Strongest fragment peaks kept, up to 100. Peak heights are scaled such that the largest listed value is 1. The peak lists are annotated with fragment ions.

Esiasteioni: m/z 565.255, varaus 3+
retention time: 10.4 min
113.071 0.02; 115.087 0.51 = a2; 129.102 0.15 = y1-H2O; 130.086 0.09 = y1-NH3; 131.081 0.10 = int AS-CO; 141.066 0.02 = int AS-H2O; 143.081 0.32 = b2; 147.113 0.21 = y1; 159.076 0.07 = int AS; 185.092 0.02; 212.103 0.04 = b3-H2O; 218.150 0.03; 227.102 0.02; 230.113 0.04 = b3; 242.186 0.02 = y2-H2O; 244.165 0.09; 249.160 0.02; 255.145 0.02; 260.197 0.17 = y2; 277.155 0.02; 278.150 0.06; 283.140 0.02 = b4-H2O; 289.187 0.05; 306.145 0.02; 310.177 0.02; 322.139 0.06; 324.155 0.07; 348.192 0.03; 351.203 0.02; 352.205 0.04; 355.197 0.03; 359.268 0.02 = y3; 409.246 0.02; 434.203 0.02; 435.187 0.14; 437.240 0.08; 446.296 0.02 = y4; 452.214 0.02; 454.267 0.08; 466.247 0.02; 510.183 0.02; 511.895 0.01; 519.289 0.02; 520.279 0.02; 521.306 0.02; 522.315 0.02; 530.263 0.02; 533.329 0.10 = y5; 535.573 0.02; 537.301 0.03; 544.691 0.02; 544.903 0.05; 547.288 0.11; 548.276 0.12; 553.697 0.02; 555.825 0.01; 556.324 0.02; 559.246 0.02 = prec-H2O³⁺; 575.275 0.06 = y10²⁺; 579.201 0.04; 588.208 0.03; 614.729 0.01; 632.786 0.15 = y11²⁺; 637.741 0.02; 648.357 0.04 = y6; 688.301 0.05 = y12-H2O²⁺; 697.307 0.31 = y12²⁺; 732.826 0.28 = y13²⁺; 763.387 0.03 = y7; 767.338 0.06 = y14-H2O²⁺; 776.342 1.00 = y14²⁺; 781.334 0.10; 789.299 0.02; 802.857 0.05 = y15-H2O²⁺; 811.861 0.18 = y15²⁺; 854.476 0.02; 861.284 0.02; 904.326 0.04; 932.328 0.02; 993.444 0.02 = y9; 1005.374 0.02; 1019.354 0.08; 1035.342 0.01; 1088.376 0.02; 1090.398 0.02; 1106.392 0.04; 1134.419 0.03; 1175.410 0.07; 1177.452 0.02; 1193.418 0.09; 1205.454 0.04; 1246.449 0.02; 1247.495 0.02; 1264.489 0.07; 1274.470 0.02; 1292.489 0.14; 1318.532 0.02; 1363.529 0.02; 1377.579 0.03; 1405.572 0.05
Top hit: AASAEDRDDDDSSVIK
Reliability: 99%
Modified residues: none; Formula: C66H108N20O32; Monoisotopic mass: 1692.7439 Da; Cleavages seen: 14 of 15; Protein: Uncharacterized protein (Amuc_0126, B2ULS6); Protein positions: 752-767; Taxon: Akkermansia muciniphila; Precursor neutral mass: 1692.743 Da

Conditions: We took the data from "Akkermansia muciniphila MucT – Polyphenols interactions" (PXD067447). The sample originates from Akkermansia muciniphila ATCC BAA-835. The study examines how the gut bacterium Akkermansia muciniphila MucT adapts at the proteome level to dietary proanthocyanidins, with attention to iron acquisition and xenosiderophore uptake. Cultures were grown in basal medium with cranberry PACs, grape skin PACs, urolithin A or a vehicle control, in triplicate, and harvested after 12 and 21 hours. Experimental condition: strain: MucT (ATCC BAA-835); material: cells; medium: basal medium; treatment: vehicle control; time: 21 h. The protease used was trypsin. Spectra were acquired by HCD fragmentation; the instrument was Orbitrap Exploris 480.